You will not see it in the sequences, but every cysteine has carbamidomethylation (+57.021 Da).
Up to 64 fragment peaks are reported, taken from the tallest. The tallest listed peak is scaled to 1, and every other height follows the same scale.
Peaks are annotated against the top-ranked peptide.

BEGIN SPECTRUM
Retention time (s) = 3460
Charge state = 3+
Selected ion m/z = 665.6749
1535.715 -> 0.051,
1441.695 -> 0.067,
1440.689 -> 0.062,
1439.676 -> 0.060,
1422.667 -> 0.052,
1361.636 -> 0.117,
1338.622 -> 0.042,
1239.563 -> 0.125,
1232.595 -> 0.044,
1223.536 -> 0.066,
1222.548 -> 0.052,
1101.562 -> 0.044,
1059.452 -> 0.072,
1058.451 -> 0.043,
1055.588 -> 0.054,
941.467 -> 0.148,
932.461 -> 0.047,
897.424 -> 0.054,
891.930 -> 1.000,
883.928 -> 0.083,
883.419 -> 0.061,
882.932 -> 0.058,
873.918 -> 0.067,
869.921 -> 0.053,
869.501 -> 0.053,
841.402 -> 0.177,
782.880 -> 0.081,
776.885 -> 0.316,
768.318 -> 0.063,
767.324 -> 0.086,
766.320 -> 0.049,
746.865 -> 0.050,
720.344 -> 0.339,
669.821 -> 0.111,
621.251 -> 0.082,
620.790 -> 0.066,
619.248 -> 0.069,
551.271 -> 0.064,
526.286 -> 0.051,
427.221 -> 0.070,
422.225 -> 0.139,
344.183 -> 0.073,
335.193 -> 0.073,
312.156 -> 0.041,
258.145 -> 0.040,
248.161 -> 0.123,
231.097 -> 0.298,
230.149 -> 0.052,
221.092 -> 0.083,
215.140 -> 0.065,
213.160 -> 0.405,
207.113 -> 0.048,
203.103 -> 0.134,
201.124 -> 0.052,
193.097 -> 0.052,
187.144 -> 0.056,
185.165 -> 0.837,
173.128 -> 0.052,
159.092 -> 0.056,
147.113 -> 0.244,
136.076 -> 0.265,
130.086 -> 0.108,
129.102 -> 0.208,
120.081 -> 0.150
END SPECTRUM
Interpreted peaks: y1 +K 147.113, y2 +T 248.161, y3 +S 335.193, y4 +S 422.225, y5 +E 551.271, y11 1239.563, y12 +V 1338.622, y12(2+) 669.821, y13 +T 1439.676, y13(2+) 720.344, y14(2+) +I 776.885, y15(2+) +E 841.402, y16(2+) +T 891.930, y17(2+) +V 941.467, b2 +IV 213.160, y1-H2O 129.102, y1-NH3 130.086, y2-H2O 230.149, y3-H2O(2+) 159.092, y4-NH3(2+) 203.103, y11-NH3 1222.548, y13-NH3 1422.667, y16-H2O(2+) 882.932, y16-NH3(2+) 883.419, y17-H2O(2+) 932.461, a2 185.165, int. VT-CO 173.128, int. IT-CO 187.144, int. VT 201.124, int. IT 215.140, int. TE 231.097, int. TEI 344.183, y16-NH3(2+) M+1 883.928, y13 M+1 1440.689, y13 M+2 1441.695
Peptide: IVTEITVSERNAMESSTK (99%)
Chemical formula: C82H143N23O32S; Theoretical neutral mass: 1993.9990 Da; Intensity explained: 74%; Backbone bonds with an ion: 12 of 17; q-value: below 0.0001; Protein match: Titin homolog (LOC113500926, A0A7E5WB68); Residues: 665-682; Protein's organism: Trichoplusia ni; Measured neutral mass: 1994.003 Da

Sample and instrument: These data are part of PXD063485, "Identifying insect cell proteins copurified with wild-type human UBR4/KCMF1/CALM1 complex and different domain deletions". Species of origin: Trichoplusia ni. Human UBR4/KCMF1/CALM1 E4 ubiquitin ligase complexes (wild type and deletions of the KCMF1 ZZ-DZB domain, the UBR4 BS2 domain or the UBR4 UBL domain) were purified from insect cells. LC-MS identified insect proteins that copurify with the complexes, looking for proteins lost on domain deletion. Digests with three proteases were used to map the native N-termini of the copurified proteins. Each run is a combined search result covering several complex variants. Sample conditions: strain: High Five cells; material: purified recombinant human UBR4/KCMF1/CALM1 complex with copurified insect proteins; extract: HisTrap affinity and size-exclusion purification. The peptides come from proteins digested with trypsin. Fragmentation was carried out by HCD, with Orbitrap Exploris 480 as the instrument.